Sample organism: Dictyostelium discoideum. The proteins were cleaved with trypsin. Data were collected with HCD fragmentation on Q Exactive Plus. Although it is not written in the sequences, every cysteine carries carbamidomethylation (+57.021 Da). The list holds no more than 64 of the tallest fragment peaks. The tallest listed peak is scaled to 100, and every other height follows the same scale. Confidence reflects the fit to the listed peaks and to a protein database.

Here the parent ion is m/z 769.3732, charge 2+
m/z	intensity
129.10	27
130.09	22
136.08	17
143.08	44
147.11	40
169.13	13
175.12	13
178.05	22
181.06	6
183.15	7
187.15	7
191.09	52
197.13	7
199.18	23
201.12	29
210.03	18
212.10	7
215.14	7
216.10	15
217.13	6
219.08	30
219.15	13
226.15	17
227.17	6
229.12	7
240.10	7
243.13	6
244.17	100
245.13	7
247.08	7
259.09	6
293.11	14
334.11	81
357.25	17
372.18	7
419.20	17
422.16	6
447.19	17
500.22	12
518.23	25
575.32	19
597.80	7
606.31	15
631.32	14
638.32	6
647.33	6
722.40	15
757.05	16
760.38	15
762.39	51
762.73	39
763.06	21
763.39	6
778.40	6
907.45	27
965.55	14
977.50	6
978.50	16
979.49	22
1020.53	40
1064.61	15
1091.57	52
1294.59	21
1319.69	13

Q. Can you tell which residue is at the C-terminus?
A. Lysine (K).

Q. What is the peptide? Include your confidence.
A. SMDIALEEYEIPK (prob. 0.99)

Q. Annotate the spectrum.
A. y1-H2O 129.10, y1-NH3 130.09, imm. Y 136.08, y1 147.11, a2 191.09, internal-DI-CO 201.12, internal-LE-CO 215.14, b2 219.08, y2-H2O 226.15, internal-DI 229.12, internal-LE 243.13, y2 244.17, internal-MD 247.08, internal-EE 259.09, internal-EY 293.11, b3 334.11, y3 357.25, internal-LEE 372.18, a4 419.20, internal-EEY 422.16, b4 447.19, b5-H2O 500.22, b5 518.23, b6 631.32, precursor-H2O++ 760.38, y6 778.40, y7 907.45, y8 1020.53, y9 1091.57, b11 1294.59, y11 1319.69

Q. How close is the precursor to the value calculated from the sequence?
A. Theoretical m/z 769.3764; mass error -4.1 ppm.

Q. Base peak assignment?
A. The m/z 244.17 peak is y2, meaning the last 2 residues (PK), charge 1+.